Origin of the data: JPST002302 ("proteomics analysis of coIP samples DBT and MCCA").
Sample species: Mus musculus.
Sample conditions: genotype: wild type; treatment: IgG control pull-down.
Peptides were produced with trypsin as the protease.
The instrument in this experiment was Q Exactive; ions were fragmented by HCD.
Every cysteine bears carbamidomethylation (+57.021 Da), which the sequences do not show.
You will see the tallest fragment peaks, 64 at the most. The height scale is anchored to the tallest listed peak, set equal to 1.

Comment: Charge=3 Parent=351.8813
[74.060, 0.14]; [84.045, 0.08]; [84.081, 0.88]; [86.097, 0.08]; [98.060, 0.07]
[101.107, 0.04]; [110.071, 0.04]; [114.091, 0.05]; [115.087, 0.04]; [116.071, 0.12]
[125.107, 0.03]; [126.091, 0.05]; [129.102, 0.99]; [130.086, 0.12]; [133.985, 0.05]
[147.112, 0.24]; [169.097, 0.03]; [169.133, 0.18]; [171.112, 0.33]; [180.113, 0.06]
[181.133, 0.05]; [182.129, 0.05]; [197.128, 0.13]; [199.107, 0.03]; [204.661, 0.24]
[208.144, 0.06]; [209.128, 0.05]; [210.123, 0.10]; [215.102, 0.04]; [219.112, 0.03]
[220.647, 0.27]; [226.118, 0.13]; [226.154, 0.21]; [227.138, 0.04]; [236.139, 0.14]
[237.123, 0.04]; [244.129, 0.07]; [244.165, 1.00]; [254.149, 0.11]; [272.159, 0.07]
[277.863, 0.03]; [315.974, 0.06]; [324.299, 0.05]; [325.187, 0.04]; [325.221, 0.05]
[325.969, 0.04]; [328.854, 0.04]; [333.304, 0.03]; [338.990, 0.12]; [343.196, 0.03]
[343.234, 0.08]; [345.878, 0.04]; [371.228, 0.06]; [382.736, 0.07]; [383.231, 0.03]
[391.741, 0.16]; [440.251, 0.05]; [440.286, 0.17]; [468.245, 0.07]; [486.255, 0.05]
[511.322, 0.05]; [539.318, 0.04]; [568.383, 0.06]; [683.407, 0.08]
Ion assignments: [(147.11, "y1 +K"), (74.06, "y1²⁺"), (244.17, "y2 +P"), (171.11, "y3²⁺ +P"), (391.74, "y7²⁺"), (272.16, "b3 +SLA"), (129.10, "y1-H2O"), (130.09, "y1-NH3"), (226.15, "y2-H2O"), (227.14, "y2-NH3"), (382.74, "y7-H2O²⁺"), (383.23, "y7-NH3²⁺"), (254.15, "b3-H2O"), (345.88, "precursor-H2O³⁺"), (84.05, "imm. Q-NH3"), (84.08, "imm. K-NH3"), (86.10, "imm. L/I"), (101.11, "imm. K")]
Rank 1: SLALQSLPPK (good, 90%)
PTMs: none
Monoisotopic mass: 1052.6230 Da
Mass error: -0.9 ppm
Share of listed intensity explained: 58%
Backbone bonds with an ion: 4 of 9
From protein: FLYWCH-type zinc finger-containing protein 1 (Flywch1, Q8CI03)
Organism: Mus musculus